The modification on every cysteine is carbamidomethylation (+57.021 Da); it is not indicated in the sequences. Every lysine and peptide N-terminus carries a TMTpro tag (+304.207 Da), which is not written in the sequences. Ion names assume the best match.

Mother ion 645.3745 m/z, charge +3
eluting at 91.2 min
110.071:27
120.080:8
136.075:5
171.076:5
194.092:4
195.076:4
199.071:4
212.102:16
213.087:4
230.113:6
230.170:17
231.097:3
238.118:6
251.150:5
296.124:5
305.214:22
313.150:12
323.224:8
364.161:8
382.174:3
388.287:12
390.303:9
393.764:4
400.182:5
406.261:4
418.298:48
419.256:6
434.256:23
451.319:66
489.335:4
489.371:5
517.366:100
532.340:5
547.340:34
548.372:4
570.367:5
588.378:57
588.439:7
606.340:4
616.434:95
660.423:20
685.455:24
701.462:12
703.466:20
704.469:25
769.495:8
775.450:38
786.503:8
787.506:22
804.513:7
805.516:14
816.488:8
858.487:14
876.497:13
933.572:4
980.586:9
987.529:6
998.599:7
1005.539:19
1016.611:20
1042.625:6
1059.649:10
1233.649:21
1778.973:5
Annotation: [(451.32, "y1"), (588.38, "y2"), (701.46, "y3"), (816.49, "y4"), (434.26, "b1"), (547.34, "b2"), (660.42, "b3"), (775.45, "b4"), (876.50, "b5"), (1005.54, "b6"), (1233.65, "b8"), (570.37, "y2-H2O"), (858.49, "b5-H2O"), (987.53, "b6-H2O"), (406.26, "a1"), (110.07, "imm. H"), (305.21, "whole tag")]
Best hit: ELLDTELDLHK 99%
Mods: only the fixed ones
Molecular formula: C74[13C]14H146N16[15N]4O27
Theoretical neutral mass: 1933.1017 Da
Precursor mass error: -0.0 ppm
Intensity explained: 38%
Backbone bonds with an ion: 10 of 10
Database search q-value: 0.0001
From protein: RNA-binding protein 27 (Rbm27, Q5SFM8)
Protein positions: 902-912
Taxon: Mus musculus
Measured neutral mass: 1933.102 Da
Order taken from the database: none

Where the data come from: Biological source: Mus musculus. Digestion protease: trypsin. Spectra were acquired on Orbitrap Fusion Lumos.